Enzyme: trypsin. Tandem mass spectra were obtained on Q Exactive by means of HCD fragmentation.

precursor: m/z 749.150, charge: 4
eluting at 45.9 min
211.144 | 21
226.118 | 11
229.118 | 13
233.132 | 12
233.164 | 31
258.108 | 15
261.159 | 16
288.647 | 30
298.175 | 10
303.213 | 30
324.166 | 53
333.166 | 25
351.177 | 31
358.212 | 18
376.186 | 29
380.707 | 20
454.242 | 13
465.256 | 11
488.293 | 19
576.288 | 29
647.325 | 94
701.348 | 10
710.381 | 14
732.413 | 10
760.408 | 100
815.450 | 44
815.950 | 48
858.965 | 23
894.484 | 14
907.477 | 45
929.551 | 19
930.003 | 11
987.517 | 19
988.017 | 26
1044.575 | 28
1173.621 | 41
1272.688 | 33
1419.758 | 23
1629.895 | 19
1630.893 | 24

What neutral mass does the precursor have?
The calculation (m/z − 1.00728) × 4 returns 2992.571 Da.

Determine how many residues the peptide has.
Residues: 27.

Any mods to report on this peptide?
None to report.

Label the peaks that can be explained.
303.21 y2; 488.29 y4; 929.55 y8; 1044.58 y9; 1173.62 y10; 1272.69 y11; 1419.76 y12; 710.38 y12²⁺; 1629.90 y14; 815.45 y14²⁺; 858.97 y15²⁺; 894.48 y16²⁺; 930.00 y17²⁺; 987.52 y18²⁺; 351.18 b3; 576.29 b5; 288.65 b5²⁺; 647.33 b6; 324.17 b6²⁺; 760.41 b7; 380.71 b7²⁺; 907.48 b8; 454.24 b8²⁺; 333.17 b3-H2O; 732.41 a7; 211.14 internal-PL; 226.12 internal-PQ; 229.12 internal-ID; 233.16 internal-IF-CO; 258.11 internal-DAA; 261.16 internal-IF; 298.18 internal-SPL; 358.21 internal-PLF; 376.19 internal-FID; 701.35 internal-PLFVED; 815.95 y14²⁺ 13C; 988.02 y18²⁺ 13C; 1630.89 y14 13C

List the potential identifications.
* HVNPQAIFIDAASPLFVEDISQIANKR (confidence 99%)